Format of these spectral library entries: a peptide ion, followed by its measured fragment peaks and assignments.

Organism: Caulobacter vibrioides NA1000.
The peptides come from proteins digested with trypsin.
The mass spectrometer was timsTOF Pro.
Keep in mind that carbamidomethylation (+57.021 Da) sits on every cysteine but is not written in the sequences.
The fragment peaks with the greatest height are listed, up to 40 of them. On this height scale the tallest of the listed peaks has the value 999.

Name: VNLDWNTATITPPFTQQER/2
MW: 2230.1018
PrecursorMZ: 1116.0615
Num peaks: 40
387.141 28
407.269 33
425.209 29 b4-NH3
442.226 76 b4
488.266 39
489.236 33
529.249 32
557.224 34
628.307 70 b5
656.360 28
661.319 34 y5
770.411 31
808.404 123 y6
816.344 28
843.391 40 b7
844.416 54
866.389 33
876.430 29
886.443 53 y15-H2O++
895.932 27
896.412 86 b8-H2O
903.413 29
963.438 29
1002.499 412 y8
1002.906 32
1015.493 31 b9
1099.548 46
1103.560 117 y9
1104.546 62
1107.543 114 precursor-NH3++
1109.059 71
1111.549 75 b10-NH3
1128.572 94 b10
1212.590 27 b11-NH3
1229.613 33 b11
1231.622 53
1317.671 63 y11
1967.963 39
2230.103 999
2233.188 220
Confidence in the match: 0.99

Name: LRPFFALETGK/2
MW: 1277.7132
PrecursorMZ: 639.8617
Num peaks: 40
244.163 57
253.165 52 b2-NH3
270.190 34 b2
305.179 45 y3
327.200 23
345.213 26
355.196 98
366.213 34
398.749 22
410.241 34
416.215 34 y4-H2O
463.226 21
486.240 54
543.805 21
553.333 34
576.318 23 PFFAL internal
590.837 44
619.354 21
630.855 62 precursor-H2O++
632.378 43
641.869 37
654.327 23
661.382 40 b5
704.421 36 a6
732.419 91 b6
753.400 28
765.417 23 y7
796.492 117
818.517 21
824.433 25
845.500 60 b7
974.548 87 b8
976.540 21
1009.542 27 y9
1047.598 29 a9
1057.584 26 b9-H2O
1075.595 37 b9
1261.692 28
1278.587 28
1278.720 999 precursor
Confidence in the match: 0.99